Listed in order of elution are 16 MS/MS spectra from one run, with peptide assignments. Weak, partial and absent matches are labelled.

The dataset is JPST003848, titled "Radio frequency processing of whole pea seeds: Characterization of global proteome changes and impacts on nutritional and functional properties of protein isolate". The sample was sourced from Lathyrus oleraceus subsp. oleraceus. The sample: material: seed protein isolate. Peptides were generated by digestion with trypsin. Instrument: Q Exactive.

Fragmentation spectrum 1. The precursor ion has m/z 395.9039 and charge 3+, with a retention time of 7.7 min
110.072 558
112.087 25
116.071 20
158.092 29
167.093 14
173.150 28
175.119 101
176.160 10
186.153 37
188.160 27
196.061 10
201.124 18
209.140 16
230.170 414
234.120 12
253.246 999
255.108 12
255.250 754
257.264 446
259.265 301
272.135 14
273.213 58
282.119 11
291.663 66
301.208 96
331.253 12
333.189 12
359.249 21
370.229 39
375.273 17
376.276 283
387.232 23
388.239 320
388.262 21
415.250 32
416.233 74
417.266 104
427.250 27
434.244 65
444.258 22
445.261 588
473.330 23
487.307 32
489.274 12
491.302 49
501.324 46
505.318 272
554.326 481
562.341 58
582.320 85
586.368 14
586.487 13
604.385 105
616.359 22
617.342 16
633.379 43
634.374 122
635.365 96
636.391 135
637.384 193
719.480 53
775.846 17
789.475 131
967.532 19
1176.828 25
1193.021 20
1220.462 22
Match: (tmt)-ASGHVEK(tmt)
Estimated probability: 90%
Lower-ranked matches: n/a
Fragment matches: [(110.072, "immonium H"), (230.170, "intact tag"), (273.213, "a1"), (282.119, "int(SGH)"), (291.663, "b4^2+"), (301.208, "b1"), (359.249, "y1-NH3"), (370.229, "b2-H2O"), (376.276, "y1"), (388.239, "b2"), (417.266, "a3"), (427.250, "b3-H2O"), (434.244, "y6-H2O^2+"), (445.261, "b3"), (487.307, "y2-H2O"), (505.318, "y2"), (554.326, "a4"), (582.320, "b4"), (604.385, "y3")]

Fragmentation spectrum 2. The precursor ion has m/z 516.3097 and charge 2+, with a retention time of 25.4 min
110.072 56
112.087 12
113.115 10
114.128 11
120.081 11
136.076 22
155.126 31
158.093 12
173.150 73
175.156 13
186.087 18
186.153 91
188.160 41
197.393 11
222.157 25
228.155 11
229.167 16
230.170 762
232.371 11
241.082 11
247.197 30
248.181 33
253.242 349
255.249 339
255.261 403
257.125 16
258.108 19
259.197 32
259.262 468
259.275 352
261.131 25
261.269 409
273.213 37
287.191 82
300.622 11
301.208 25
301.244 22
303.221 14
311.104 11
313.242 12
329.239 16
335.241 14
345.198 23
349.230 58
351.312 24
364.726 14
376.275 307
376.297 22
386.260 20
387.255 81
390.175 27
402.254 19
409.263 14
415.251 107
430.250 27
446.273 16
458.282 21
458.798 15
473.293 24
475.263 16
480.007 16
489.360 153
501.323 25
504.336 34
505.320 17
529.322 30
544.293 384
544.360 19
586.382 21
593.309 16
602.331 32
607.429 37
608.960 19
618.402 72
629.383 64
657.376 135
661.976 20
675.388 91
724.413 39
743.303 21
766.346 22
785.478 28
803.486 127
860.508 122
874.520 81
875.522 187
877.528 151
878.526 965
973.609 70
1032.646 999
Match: no peptide assigned

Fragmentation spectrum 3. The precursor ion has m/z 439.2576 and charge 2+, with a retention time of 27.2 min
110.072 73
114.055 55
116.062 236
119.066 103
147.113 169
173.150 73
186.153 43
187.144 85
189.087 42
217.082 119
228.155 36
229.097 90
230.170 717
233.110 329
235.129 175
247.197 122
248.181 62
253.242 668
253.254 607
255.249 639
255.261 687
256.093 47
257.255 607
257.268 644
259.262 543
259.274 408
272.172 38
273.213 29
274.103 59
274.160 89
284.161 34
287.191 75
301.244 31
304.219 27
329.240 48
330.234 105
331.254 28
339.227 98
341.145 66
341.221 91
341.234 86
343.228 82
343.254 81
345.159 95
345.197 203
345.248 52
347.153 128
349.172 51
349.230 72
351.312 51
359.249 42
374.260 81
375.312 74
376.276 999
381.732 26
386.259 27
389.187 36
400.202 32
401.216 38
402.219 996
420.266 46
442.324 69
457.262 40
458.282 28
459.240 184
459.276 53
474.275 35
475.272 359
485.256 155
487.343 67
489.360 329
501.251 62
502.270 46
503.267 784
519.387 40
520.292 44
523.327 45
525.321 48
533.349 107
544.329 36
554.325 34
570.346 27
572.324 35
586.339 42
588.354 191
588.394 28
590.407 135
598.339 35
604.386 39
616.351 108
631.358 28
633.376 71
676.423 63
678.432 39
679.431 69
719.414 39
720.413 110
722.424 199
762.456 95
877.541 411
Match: unassigned

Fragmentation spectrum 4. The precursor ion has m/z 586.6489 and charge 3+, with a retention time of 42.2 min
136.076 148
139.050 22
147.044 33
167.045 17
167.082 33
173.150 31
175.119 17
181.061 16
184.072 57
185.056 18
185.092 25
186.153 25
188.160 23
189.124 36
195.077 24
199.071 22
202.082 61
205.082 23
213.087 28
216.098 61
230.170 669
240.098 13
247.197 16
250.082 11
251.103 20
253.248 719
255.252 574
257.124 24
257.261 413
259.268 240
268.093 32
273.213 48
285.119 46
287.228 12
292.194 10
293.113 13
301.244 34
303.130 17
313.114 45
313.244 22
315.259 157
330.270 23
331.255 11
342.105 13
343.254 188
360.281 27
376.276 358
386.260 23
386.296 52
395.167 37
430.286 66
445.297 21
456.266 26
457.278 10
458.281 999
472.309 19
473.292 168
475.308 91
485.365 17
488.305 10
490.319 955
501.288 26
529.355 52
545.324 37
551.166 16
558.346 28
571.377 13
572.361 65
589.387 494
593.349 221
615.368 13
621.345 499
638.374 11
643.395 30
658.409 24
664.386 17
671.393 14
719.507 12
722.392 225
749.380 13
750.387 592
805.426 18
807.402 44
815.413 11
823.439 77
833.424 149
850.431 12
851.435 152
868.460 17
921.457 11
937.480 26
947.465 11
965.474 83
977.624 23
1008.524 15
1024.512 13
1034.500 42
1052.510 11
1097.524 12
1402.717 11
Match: unknown

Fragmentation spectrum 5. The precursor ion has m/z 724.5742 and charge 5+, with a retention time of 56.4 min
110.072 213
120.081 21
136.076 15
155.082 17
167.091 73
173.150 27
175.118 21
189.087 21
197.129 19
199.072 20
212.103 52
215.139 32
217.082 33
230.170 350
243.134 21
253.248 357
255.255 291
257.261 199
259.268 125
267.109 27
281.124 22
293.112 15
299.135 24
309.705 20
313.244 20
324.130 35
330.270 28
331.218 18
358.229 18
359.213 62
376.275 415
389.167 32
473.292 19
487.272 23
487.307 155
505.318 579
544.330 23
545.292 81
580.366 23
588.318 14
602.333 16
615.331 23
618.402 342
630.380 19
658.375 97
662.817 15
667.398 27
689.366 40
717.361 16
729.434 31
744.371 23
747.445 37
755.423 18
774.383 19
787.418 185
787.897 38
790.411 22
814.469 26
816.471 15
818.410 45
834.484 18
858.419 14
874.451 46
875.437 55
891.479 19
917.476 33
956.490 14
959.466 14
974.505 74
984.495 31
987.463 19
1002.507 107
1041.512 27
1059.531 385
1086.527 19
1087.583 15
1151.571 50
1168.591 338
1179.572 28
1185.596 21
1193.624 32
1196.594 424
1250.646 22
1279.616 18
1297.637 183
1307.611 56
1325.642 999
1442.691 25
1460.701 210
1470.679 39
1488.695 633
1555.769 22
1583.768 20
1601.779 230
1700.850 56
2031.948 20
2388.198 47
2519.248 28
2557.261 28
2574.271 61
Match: no reliable match
Several fragments fit a peptide of similar m/z: (tmt)-EWLESQGHEYIVTDDK(tmt)EGPNSELEK(tmt), 5+, precursor 724.78. Ions: y1 376.275, y2 505.318, b2 545.292, y3 618.402, b3 658.375, y4 747.445, b4 787.418, b5 874.451, b6 1002.507, b7 1059.531, b8 1196.594, b10 1488.695, b11 1601.779, b12 1700.850, b15 2031.948

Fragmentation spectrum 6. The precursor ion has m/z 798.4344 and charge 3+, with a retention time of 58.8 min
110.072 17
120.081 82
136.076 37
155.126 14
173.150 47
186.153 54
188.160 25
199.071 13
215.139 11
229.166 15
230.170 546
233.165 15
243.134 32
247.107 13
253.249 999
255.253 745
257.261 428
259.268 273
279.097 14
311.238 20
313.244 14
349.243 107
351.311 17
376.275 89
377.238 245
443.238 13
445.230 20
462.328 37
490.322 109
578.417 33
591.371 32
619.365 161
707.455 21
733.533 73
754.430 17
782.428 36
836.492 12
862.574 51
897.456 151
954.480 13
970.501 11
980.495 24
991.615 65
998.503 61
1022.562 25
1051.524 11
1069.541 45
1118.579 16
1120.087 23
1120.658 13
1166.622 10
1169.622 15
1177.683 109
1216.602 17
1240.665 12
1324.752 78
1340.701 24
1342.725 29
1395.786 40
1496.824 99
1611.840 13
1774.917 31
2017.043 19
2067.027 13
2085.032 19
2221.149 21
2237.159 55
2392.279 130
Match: unassigned

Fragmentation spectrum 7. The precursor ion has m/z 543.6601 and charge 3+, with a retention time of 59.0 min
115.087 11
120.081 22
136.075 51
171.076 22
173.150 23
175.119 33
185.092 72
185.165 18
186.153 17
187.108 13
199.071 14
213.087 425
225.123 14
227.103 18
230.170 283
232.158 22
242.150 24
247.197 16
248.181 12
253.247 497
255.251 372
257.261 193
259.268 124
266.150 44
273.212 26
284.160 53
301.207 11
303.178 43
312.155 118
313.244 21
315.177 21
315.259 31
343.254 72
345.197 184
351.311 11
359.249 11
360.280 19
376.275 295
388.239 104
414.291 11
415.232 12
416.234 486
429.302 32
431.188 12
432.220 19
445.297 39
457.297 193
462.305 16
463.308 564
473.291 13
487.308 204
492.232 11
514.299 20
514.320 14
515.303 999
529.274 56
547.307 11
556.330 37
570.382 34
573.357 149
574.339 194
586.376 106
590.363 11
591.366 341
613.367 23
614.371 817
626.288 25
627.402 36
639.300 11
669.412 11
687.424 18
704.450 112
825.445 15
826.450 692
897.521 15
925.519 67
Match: (tmt)-DAVVPDVLQSK(tmt)
Estimated probability: 99%
Lower-ranked matches: n/a
Fragment matches: [(185.092, "int(PD-CO)"), (213.087, "int(PD)"), (230.170, "intact tag"), (232.158, "y2^2+"), (242.150, "int(LQ)"), (312.155, "int(VPD)"), (345.197, "b1"), (359.249, "y1-NH3"), (376.275, "y1"), (388.239, "a2"), (416.234, "b2"), (445.297, "y2-H2O"), (463.308, "y2"), (487.308, "a3"), (515.303, "b3"), (573.357, "y3-H2O"), (574.339, "y3-NH3"), (586.376, "a4"), (591.366, "y3"), (614.371, "b4"), (687.424, "y4-NH3"), (704.450, "y4"), (826.450, "b6"), (897.521, "a7"), (925.519, "b7")]

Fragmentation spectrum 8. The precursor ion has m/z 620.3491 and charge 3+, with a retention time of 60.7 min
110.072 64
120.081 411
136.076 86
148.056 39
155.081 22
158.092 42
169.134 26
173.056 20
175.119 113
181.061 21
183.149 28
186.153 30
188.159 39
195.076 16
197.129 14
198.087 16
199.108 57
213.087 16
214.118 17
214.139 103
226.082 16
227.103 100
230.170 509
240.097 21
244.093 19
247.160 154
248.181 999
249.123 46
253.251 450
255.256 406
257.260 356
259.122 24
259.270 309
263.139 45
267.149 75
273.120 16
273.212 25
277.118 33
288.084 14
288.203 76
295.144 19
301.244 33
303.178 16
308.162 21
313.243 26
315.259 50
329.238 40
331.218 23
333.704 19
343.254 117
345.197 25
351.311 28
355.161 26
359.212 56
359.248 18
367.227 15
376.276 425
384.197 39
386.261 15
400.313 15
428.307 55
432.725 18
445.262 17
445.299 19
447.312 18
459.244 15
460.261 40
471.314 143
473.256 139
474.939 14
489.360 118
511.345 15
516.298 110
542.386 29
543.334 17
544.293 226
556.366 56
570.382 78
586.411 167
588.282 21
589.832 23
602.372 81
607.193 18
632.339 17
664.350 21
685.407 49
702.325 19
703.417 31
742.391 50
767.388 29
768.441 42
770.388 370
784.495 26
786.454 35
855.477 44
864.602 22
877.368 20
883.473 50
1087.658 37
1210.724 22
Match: (tmt)-ENAPEIFENPIK(tmt)
Estimated probability: 90%
Lower-ranked matches: n/a
Fragment matches: [(120.081, "immonium F"), (230.170, "intact tag"), (331.218, "a1"), (359.212, "b1"), (359.248, "y1-NH3"), (376.276, "y1"), (445.262, "a2"), (473.256, "b2"), (489.360, "y2"), (516.298, "a3"), (544.293, "b3"), (586.411, "y3"), (742.391, "a5"), (770.388, "b5"), (855.477, "a6"), (883.473, "b6")]

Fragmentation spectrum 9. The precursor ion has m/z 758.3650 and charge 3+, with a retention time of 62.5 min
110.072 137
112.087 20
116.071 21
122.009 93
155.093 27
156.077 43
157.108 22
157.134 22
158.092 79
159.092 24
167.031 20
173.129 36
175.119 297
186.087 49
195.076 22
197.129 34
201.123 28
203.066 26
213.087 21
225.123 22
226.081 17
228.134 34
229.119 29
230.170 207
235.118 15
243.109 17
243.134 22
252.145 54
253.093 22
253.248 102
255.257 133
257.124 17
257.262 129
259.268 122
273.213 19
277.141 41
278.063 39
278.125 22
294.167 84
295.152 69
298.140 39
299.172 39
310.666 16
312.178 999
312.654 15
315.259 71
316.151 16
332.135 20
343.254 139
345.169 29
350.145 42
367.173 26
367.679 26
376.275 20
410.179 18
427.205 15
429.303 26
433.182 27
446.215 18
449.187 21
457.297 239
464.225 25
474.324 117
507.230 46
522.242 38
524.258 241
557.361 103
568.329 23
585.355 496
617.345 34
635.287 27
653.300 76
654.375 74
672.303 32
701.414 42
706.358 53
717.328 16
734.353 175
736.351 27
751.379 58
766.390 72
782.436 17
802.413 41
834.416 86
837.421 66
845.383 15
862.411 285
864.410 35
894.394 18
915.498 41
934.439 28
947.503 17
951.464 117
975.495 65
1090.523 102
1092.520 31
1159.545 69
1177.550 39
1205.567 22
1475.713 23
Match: not identified

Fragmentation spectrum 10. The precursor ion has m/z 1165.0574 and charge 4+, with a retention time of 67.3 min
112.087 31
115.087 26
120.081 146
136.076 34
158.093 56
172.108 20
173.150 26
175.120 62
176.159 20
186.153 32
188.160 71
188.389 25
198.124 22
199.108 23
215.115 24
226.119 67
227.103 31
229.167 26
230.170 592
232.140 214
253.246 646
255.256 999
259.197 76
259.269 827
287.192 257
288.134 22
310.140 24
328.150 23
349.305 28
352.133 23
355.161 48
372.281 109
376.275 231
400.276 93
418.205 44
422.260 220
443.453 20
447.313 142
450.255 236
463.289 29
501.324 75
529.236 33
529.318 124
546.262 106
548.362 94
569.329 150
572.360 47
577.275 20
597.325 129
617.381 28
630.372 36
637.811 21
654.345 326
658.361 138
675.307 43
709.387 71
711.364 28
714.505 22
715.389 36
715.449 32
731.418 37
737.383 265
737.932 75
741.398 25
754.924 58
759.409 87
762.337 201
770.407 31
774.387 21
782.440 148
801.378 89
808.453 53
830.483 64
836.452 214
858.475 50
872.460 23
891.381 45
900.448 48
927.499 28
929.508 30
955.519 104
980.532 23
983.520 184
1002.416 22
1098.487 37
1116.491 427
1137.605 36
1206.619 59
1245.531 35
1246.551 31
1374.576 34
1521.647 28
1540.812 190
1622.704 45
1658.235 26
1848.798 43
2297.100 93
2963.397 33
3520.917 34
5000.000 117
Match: [+229.1629]-GIPVPPGC[+45.9877]TC[+45.9877]NNAVEGFFM[+15.9949]EYHPSTYHSHSVVRRSSK[+229.1629]
Estimated probability: 60%
Lower-ranked matches: n/a
Fragment matches: [(112.087, "immonium R-NH3"), (120.081, "immonium F"), (136.076, "immonium Y"), (230.170, "intact tag"), (259.197, "a1"), (287.192, "b1"), (372.281, "a2"), (376.275, "y1"), (400.276, "b2"), (754.924, "y11^2+"), (836.452, "y12^2+"), (1246.551, "b10"), (1848.798, "b31^2+")]

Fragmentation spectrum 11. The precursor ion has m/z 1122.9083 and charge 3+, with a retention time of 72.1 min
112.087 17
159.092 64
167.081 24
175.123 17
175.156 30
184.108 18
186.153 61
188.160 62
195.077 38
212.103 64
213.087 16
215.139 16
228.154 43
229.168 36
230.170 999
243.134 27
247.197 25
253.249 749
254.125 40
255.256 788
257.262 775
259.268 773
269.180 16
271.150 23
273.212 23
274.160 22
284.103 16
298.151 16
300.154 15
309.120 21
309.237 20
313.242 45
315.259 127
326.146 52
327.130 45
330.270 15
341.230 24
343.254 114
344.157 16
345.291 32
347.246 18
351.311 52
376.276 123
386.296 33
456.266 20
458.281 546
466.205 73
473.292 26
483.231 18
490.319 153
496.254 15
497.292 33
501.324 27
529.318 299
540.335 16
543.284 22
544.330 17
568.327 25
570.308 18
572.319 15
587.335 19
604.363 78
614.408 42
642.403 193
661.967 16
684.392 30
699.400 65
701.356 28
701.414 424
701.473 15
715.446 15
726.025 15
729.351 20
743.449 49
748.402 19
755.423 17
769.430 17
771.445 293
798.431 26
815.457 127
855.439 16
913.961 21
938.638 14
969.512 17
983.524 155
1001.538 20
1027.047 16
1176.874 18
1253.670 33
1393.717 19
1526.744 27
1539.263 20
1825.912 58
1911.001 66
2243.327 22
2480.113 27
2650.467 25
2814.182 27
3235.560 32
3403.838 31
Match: not identified

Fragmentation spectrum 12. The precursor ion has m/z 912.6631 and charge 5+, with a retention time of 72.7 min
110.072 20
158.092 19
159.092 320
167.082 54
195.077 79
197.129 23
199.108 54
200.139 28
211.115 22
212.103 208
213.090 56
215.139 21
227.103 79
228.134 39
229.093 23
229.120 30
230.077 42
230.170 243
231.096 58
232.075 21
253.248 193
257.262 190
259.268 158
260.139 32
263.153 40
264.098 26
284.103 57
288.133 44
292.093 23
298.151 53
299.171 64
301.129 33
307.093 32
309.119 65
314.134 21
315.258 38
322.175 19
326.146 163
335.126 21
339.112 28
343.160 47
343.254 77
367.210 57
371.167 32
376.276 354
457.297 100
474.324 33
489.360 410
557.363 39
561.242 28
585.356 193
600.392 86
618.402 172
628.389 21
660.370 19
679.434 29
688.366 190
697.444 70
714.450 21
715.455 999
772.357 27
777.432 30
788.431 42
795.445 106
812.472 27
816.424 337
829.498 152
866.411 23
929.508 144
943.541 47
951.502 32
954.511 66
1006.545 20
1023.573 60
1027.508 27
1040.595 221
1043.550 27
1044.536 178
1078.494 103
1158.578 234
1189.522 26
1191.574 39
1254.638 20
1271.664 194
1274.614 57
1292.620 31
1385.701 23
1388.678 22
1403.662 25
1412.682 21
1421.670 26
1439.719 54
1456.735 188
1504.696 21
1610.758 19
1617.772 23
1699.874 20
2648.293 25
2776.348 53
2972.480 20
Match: none found

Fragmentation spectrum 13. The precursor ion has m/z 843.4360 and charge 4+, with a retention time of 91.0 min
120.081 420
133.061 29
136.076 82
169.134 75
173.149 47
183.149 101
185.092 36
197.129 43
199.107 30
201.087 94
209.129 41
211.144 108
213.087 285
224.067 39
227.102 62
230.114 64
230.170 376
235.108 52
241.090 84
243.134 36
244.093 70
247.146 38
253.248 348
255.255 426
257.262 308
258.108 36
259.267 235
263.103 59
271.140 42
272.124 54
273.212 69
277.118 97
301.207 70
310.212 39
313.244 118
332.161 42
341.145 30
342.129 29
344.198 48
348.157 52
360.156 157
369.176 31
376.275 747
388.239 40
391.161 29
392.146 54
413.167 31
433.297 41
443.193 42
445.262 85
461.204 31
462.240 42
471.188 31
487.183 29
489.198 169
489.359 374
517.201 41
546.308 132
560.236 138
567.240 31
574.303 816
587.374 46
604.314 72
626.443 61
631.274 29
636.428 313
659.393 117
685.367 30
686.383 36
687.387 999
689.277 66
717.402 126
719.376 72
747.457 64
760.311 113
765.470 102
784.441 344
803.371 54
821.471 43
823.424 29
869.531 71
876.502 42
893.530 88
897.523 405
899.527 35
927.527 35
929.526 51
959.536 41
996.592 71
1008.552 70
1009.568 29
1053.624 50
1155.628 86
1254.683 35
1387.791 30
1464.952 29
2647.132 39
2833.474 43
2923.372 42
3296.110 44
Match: unknown

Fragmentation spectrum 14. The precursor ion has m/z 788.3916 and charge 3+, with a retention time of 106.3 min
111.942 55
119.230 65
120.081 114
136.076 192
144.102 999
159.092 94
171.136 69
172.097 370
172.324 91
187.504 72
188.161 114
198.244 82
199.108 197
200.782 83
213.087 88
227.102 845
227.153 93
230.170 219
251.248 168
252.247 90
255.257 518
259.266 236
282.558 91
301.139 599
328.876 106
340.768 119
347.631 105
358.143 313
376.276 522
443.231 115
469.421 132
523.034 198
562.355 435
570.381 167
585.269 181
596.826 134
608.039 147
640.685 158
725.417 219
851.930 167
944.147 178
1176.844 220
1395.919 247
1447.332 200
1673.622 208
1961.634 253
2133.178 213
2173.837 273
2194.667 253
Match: no confident match

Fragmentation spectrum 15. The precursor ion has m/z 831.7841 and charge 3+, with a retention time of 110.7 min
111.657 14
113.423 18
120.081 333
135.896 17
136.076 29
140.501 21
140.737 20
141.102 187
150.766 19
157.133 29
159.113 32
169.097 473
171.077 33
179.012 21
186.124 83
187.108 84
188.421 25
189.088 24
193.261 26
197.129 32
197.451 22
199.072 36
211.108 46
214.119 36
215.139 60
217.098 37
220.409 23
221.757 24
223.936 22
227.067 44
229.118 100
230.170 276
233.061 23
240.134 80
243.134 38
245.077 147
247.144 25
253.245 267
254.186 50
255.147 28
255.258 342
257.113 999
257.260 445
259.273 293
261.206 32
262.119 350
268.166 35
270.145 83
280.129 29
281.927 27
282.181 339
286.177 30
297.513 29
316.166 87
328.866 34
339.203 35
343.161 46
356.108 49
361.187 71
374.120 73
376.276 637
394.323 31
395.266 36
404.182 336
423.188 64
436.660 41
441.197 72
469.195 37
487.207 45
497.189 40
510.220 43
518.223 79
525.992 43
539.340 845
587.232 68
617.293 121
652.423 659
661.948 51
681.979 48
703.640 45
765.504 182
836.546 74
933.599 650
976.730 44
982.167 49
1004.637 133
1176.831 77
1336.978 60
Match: unknown

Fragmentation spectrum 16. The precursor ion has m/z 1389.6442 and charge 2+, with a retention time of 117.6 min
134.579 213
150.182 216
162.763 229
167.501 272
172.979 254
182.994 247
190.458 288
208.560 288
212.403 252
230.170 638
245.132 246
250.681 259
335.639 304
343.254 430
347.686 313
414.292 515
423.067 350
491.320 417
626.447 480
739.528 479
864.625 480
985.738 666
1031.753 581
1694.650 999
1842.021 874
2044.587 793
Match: not identified